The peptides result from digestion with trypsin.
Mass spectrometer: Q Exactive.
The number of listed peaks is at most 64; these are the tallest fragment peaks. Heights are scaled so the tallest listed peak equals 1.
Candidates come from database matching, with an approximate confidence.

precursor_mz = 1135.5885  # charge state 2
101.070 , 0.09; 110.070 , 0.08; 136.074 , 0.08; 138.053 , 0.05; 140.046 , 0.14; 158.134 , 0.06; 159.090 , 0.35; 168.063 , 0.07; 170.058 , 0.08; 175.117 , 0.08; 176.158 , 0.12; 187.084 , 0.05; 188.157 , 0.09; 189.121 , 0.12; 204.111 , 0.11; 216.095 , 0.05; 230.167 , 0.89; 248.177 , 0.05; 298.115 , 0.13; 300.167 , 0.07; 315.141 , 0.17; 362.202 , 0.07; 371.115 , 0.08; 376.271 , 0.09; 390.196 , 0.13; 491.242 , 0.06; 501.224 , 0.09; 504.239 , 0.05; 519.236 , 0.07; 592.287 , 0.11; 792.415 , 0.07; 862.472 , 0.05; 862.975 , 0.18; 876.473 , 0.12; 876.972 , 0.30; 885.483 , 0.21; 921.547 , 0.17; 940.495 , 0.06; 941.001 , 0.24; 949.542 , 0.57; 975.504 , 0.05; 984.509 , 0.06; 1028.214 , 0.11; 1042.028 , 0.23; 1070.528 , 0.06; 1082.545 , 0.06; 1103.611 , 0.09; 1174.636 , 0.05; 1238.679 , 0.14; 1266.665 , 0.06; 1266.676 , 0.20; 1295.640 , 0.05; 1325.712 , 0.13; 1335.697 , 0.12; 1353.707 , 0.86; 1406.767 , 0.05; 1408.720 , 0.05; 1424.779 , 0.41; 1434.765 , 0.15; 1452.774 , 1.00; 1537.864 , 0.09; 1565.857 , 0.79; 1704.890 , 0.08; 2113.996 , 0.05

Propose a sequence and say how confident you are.
(+229.16)-C(+57.02)TTK(+229.16)PGYSVIWQSDGL
Probability: 99%

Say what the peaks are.
- 189.121: y2
- 519.236: y5
- 390.196: b1
- 491.242: b2
- 592.287: b3
- 949.542: b4
- 1103.611: b6
- 1266.676: b7
- 1353.707: b8
- 1452.774: b9
- 1565.857: b10
- 876.473: b11^2+
- 940.495: b12^2+
- 501.224: y5-18
- 1335.697: b8-18
- 1434.765: b9-18
- 975.504: b13-17^2+
- 362.202: a1
- 921.547: a4
- 1238.679: a7
- 1325.712: a8
- 1424.779: a9
- 1537.864: a10
- 216.095: internal QS
- 300.167: internal IW
- 315.141: internal WQ
- 504.239: internal PGYSV
- 101.070: immonium Q
- 136.074: immonium Y
- 159.090: immonium W
- 230.167: whole tag